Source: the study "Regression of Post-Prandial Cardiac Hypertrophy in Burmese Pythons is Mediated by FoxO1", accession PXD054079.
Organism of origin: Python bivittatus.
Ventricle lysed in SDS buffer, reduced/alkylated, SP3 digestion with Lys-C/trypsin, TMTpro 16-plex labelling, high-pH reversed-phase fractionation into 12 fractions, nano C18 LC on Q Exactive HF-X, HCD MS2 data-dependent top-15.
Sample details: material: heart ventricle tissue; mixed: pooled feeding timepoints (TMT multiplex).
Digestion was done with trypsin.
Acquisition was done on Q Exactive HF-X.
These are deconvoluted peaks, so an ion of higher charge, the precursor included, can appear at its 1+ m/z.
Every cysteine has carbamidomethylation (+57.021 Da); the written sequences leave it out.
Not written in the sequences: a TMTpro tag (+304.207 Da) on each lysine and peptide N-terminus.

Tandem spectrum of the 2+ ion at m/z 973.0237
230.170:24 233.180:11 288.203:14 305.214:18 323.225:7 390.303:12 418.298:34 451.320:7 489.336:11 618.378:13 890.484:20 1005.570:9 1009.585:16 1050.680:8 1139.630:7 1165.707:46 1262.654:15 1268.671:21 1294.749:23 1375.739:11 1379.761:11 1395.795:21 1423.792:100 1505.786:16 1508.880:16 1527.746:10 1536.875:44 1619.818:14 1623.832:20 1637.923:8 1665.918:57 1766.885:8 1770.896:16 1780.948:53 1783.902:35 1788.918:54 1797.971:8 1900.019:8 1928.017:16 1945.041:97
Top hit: LAEKDEEIENF (99%)
Chemical formula: C74[13C]14H139N15[15N]4O29; Monoisotopic mass: 1944.0337 Da; Error: -0.4 ppm; Intensity explained: 57%; Bonds covered: 10 of 10; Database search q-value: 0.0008; From protein: Myosin heavy chain, cardiac muscle isoform isoform X3 (LOC103050634, A0A9F2QWV4); Species: Python bivittatus; Neutral mass: 1944.033 Da
Identified fragments: 305.214 intact tag | 390.303 a1 | 418.298 b1 | 489.336 b2 | 618.378 b3 | 890.484 b10²⁺ | 1050.680 b4 | 1165.707 b5 | 1294.749 b6 | 1395.795 a7 | 1423.792 b7 | 1508.880 a8 | 1527.746 y10 | 1536.875 b8 | 1637.923 a9 | 1665.918 b9 | 1945.041 prec